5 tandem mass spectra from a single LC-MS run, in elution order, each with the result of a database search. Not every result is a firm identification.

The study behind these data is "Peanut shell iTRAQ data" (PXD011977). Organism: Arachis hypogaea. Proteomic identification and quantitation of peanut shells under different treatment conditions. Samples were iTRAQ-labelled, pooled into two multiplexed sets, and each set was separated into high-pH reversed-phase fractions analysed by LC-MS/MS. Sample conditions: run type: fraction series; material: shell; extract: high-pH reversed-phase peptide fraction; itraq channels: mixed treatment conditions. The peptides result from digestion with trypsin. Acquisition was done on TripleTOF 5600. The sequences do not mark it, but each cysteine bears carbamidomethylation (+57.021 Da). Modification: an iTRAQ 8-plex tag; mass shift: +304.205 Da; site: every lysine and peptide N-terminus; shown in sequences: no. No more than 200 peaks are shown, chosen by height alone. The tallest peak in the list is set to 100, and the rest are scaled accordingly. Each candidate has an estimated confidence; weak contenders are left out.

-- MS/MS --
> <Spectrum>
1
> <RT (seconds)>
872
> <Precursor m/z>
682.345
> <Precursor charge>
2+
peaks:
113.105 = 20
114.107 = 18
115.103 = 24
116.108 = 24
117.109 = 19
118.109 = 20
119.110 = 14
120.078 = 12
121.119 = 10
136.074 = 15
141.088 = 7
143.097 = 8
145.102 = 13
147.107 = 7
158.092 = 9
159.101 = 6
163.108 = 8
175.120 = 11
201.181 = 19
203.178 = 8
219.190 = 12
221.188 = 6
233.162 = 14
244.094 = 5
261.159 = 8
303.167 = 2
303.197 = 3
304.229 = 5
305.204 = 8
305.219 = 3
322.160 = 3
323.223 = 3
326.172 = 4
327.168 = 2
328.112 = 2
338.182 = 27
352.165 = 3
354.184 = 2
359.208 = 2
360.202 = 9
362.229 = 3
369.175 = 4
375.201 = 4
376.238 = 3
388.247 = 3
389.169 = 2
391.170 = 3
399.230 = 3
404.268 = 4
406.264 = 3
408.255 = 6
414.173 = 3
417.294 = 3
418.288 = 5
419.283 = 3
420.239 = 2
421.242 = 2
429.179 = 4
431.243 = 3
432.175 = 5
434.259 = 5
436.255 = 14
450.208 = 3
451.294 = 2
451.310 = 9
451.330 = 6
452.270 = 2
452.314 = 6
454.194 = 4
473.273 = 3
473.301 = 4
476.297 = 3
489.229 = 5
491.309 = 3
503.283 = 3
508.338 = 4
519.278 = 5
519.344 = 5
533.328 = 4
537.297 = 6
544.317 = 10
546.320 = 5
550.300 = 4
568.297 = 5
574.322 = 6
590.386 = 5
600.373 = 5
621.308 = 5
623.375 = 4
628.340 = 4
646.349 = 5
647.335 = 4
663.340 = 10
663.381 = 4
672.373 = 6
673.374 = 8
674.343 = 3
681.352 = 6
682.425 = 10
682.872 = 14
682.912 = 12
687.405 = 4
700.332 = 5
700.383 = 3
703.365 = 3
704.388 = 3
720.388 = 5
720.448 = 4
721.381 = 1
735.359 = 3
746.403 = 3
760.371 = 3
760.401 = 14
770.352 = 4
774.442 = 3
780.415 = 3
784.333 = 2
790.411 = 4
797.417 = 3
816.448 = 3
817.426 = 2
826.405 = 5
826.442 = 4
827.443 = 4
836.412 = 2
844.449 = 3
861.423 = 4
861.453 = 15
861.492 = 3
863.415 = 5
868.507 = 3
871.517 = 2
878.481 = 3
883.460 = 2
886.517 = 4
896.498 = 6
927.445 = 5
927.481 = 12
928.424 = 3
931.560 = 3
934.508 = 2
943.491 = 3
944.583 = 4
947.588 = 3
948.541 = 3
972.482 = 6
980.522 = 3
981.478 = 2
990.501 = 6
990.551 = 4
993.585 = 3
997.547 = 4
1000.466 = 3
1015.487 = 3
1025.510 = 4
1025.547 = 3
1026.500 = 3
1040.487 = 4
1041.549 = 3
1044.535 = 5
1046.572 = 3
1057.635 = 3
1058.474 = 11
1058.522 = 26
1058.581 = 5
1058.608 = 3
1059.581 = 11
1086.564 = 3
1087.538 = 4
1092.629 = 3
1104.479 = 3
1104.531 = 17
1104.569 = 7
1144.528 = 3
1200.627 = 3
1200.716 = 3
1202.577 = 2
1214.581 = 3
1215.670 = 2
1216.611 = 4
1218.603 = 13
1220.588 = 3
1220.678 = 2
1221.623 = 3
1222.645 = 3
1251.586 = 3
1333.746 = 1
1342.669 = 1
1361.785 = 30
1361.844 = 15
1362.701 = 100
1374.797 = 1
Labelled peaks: {"175.120": "y1+", "338.182": "y2+", "663.340": "y5+", "826.405": "y6+", "927.445": "y7+", "436.255": "b1+", "537.297": "b2+", "797.417": "b4+", "896.498": "b5+", "1025.510": "b6+", "158.092": "y1-NH3+", "519.278": "b2-H2O+", "878.481": "b5-H2O+", "408.255": "a1+", "672.373": "a3+", "1362.701": "p+", "136.074": "imm Y", "113.105": "tag reporter", "114.107": "tag reporter", "115.103": "tag reporter", "116.108": "tag reporter", "117.109": "tag reporter", "118.109": "tag reporter", "119.110": "tag reporter", "121.119": "tag reporter", "673.374": "a3+ 13C"}
Call: MTYPVEYR picked at isotope +1
ID confidence: moderate, 75%
Could also be: none found

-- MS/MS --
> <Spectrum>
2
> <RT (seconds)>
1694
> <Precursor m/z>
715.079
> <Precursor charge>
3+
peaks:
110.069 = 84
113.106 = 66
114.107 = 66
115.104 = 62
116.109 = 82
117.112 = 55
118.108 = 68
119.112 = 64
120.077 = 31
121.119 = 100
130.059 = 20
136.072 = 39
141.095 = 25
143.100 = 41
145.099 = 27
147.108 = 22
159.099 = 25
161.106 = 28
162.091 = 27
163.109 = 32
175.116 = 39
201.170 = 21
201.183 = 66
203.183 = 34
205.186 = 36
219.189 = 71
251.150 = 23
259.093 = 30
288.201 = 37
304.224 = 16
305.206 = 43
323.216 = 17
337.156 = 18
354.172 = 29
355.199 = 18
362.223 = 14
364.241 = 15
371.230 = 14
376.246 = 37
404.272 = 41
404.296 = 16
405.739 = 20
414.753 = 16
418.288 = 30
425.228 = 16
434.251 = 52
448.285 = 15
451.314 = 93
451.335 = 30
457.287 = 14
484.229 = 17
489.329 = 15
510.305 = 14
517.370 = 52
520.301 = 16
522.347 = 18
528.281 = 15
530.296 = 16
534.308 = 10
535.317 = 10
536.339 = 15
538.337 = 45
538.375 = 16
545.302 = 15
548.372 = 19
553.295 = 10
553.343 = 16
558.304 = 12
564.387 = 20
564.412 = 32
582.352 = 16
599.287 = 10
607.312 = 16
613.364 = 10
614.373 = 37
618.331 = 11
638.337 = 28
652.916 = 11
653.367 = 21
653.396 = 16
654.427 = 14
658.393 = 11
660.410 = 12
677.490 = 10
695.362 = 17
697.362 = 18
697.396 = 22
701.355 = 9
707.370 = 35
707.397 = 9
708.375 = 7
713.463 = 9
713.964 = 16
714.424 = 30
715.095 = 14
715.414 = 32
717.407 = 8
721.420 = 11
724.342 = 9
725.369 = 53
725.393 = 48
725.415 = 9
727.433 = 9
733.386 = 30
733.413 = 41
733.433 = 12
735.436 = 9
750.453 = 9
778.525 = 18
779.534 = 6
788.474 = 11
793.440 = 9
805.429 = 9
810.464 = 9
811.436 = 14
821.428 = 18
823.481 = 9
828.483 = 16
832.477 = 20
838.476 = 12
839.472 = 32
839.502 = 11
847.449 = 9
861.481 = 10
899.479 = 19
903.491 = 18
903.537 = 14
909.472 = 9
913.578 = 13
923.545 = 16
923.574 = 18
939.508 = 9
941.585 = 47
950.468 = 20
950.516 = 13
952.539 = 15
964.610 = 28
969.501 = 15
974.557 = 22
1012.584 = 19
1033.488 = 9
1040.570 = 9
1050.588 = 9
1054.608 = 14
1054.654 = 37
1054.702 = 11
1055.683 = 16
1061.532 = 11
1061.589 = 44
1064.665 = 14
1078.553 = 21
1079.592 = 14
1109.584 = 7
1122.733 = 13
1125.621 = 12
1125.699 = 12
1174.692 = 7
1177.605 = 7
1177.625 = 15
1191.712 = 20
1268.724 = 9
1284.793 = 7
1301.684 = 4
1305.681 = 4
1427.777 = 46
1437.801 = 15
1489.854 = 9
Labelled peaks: {"451.314": "y1+", "653.367": "y3+", "839.472": "y4+", "952.539": "y5+", "545.302": "y6++", "658.393": "y8++", "1489.854": "y10+", "404.272": "b1+", "517.370": "b2+", "654.427": "b3+", "371.230": "b4++", "828.483": "b5+", "414.753": "b5++", "941.585": "b6+", "1054.654": "b7+", "1191.712": "b8+", "821.428": "y4-H2O+", "805.429": "y11-NH3++", "861.481": "y12-H2O++", "362.223": "b4-H2O++", "810.464": "b5-H2O+", "405.739": "b5-H2O++", "923.574": "b6-H2O+", "913.578": "a6+", "110.069": "imm H", "113.106": "tag reporter", "114.107": "tag reporter", "115.104": "tag reporter", "116.109": "tag reporter", "117.112": "tag reporter", "118.108": "tag reporter", "119.112": "tag reporter", "121.119": "tag reporter"}
Call: VIHSSLIHLWN[Deamidated]SK
ID confidence: strong, 95%
Could also be: none found
Molecular formula: C85[13C]14H159N25[15N]2O25
Cleavages seen: 11 of 12
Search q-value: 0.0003

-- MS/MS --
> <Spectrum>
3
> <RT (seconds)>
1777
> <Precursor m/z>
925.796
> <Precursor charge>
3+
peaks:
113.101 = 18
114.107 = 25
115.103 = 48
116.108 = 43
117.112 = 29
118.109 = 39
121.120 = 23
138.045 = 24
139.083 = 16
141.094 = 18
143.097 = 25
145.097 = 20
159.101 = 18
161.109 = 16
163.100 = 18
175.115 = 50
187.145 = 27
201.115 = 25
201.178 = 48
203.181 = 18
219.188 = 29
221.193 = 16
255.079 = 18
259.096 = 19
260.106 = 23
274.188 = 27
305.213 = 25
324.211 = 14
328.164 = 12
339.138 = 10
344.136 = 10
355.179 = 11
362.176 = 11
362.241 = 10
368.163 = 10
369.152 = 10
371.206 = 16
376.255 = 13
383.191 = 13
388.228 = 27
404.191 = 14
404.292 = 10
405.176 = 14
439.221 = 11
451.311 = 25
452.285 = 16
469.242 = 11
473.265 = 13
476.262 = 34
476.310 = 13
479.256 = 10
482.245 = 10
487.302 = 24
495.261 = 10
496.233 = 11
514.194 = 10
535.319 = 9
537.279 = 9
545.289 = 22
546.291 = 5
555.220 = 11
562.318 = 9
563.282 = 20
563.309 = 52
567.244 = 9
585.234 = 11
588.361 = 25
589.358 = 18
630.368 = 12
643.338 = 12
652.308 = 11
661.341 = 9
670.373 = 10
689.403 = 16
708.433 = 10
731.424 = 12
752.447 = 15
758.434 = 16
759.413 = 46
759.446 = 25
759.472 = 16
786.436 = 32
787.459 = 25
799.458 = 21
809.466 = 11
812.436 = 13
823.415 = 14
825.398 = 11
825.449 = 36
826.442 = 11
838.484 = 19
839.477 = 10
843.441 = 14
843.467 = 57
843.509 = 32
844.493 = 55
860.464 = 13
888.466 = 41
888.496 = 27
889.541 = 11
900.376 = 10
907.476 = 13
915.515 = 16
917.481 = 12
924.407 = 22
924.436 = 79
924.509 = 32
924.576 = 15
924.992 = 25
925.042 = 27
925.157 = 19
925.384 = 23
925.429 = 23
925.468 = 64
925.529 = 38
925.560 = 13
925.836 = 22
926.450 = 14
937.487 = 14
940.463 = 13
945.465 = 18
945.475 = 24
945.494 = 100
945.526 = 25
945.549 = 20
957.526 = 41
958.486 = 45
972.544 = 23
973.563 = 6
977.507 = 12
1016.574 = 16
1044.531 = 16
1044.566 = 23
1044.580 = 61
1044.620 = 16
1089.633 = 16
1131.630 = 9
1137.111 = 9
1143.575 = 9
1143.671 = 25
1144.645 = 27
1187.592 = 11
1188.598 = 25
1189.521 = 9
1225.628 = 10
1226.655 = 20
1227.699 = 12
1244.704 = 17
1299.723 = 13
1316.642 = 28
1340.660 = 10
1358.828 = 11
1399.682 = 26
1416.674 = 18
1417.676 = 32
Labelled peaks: {"274.188": "y2+", "388.228": "y3+", "487.302": "y4+", "689.403": "y6+", "786.436": "y7+", "843.467": "y8+", "958.486": "y9+", "1417.676": "y13+", "362.241": "b1+", "563.309": "b3+", "888.466": "b6+", "945.494": "b7+", "1044.566": "b8+", "371.206": "y3-NH3+", "825.449": "y8-H2O+", "545.289": "b3-H2O+", "643.338": "b4-NH3+", "1226.655": "b10-H2O+", "535.319": "a3+", "1016.574": "a8+", "383.191": "int PVEG", "305.213": "intact tag", "114.107": "tag reporter", "115.103": "tag reporter", "116.108": "tag reporter", "117.112": "tag reporter", "118.109": "tag reporter", "121.120": "tag reporter", "546.291": "b3-H2O+ 13C"}
Call: GNSPVEGVVTLTQDDN[Deamidated]GPTTVNVR picked at isotope +1
ID confidence: strong, 85%
Could also be: none found
Molecular formula: C109[13C]7H192N33[15N]O44
Cleavages seen: 13 of 23

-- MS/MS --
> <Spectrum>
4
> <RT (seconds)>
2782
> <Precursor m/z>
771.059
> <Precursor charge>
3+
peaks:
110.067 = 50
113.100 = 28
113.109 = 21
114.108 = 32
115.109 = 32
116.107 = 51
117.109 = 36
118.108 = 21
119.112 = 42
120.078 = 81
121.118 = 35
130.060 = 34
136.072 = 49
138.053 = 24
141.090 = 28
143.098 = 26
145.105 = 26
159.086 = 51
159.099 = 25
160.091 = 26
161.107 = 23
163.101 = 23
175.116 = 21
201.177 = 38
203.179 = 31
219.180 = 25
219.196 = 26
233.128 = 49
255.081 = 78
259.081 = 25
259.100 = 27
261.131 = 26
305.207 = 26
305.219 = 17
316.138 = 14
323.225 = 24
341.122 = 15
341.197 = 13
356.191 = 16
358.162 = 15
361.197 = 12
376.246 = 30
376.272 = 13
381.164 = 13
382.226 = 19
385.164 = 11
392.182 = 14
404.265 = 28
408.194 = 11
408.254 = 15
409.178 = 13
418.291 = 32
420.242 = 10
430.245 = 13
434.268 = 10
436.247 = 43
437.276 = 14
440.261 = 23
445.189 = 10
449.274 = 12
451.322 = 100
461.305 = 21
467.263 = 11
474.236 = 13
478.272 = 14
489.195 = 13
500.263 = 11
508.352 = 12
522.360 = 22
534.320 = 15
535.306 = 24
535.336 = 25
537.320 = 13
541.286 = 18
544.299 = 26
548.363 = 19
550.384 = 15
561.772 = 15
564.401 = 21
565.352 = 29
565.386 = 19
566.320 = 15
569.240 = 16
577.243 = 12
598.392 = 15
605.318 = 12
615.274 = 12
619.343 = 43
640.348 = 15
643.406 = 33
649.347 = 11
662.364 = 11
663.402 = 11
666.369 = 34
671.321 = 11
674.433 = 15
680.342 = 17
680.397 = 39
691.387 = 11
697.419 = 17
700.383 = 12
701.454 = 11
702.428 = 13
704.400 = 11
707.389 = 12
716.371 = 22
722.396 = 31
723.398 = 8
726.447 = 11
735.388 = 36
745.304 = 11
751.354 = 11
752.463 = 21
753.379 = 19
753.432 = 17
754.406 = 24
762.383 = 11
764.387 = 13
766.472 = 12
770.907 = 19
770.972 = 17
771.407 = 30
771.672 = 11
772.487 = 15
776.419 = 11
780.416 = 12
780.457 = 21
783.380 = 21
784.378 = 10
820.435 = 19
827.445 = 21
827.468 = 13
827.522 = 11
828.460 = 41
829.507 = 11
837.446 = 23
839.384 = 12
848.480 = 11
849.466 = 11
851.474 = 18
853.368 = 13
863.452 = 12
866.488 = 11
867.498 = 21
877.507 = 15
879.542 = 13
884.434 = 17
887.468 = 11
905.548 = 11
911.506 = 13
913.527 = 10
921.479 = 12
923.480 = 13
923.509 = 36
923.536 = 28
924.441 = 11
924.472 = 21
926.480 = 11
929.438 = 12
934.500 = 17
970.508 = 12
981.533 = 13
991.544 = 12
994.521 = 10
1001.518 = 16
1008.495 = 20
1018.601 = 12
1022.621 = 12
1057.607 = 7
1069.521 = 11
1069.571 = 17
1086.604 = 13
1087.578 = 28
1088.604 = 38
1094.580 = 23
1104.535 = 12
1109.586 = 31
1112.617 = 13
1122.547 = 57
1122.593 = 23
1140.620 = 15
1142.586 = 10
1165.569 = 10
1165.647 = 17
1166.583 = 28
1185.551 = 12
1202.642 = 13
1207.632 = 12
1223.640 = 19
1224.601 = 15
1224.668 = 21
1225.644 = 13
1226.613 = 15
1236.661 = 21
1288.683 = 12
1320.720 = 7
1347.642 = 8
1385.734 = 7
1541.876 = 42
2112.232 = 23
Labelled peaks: {"451.322": "y1+", "565.352": "y2+", "680.397": "y3+", "827.445": "y4+", "1087.578": "y6+", "544.299": "y6++", "436.247": "b1+", "535.336": "b2+", "666.369": "b3+", "866.488": "b5+", "923.509": "b6+", "1109.586": "b7+", "1223.640": "b8+", "1069.571": "y6-H2O+", "735.388": "b4-H2O+", "848.480": "b5-H2O+", "408.254": "a1+", "113.109": "tag reporter", "114.108": "tag reporter", "115.109": "tag reporter", "116.107": "tag reporter", "117.109": "tag reporter", "118.108": "tag reporter", "119.112": "tag reporter", "121.118": "tag reporter", "867.498": "b5+ 13C"}
Call: MVMSIGWNPYFDNK picked at isotope +1
ID confidence: moderate, 80%
Could also be: MVMSIGWN[Deamidated]PYFDNK (very weak, 20%)

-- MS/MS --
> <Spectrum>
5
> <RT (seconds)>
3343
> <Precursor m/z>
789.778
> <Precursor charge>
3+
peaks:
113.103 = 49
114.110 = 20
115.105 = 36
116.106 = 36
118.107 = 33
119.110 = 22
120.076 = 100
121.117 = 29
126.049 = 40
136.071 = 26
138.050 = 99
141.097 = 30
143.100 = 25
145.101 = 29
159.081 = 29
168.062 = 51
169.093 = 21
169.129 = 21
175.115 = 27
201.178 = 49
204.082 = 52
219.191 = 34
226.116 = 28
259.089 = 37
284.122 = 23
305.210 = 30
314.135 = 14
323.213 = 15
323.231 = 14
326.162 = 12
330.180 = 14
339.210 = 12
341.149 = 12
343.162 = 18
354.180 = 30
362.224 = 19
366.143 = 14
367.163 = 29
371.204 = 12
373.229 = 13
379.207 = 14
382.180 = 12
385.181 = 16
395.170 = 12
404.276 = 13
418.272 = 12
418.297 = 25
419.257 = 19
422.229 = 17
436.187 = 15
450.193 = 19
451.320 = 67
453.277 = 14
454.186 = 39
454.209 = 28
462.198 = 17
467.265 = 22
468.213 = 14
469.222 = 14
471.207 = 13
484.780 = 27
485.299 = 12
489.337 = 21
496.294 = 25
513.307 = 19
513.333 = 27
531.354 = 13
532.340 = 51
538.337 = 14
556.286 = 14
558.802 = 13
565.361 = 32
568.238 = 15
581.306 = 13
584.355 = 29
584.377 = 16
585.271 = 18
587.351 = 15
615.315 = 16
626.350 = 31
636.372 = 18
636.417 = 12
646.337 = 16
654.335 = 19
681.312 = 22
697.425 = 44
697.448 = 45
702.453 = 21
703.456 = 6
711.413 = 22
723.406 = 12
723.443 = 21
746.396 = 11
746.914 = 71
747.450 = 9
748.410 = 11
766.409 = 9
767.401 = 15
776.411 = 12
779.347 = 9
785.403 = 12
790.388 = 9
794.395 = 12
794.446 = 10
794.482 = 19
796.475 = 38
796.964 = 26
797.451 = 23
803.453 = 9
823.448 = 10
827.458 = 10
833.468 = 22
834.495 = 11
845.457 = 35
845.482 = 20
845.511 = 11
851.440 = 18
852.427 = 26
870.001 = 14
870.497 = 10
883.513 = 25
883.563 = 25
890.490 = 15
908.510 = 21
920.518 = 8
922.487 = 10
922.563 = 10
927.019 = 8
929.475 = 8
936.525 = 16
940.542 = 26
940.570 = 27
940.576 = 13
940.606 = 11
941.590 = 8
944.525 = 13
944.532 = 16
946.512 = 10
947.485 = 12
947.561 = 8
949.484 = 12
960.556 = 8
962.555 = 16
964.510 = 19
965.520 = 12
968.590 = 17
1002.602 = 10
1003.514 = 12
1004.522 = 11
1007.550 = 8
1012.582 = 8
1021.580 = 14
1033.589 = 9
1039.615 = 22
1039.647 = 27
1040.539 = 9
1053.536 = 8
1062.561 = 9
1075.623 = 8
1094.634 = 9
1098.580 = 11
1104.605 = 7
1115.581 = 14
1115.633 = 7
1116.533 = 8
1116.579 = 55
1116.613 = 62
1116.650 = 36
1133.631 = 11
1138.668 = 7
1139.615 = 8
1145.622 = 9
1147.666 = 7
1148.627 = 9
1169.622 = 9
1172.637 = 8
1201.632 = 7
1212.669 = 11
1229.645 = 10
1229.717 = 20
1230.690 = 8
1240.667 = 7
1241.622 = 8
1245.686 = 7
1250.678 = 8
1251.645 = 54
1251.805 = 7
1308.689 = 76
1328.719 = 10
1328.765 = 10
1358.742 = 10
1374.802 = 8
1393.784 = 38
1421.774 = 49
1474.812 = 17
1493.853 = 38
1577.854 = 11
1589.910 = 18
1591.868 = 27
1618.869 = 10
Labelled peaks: {"513.307": "y5+", "584.355": "y6+", "697.425": "y7+", "940.570": "y10+", "1039.615": "y11+", "870.001": "y18++", "418.297": "b1+", "532.340": "b2+", "845.457": "b5+", "944.532": "b6+", "1116.579": "b8+", "1229.645": "b9+", "1328.719": "b10+", "496.294": "y5-NH3+", "827.458": "b5-H2O+", "1098.580": "b8-H2O+", "305.210": "intact tag", "113.103": "tag reporter", "114.110": "tag reporter", "115.105": "tag reporter", "116.106": "tag reporter", "118.107": "tag reporter", "119.110": "tag reporter", "121.117": "tag reporter", "870.497": "y18++ 13C"}
Call: LNPSEVGDIVVGSVLAPGALR
ID confidence: strong, 90%
Could also be: none found
Molecular formula: C98[13C]7H179N28[15N]O32
Cleavages seen: 12 of 20
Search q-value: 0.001
Specificity: one end was not made by the enzyme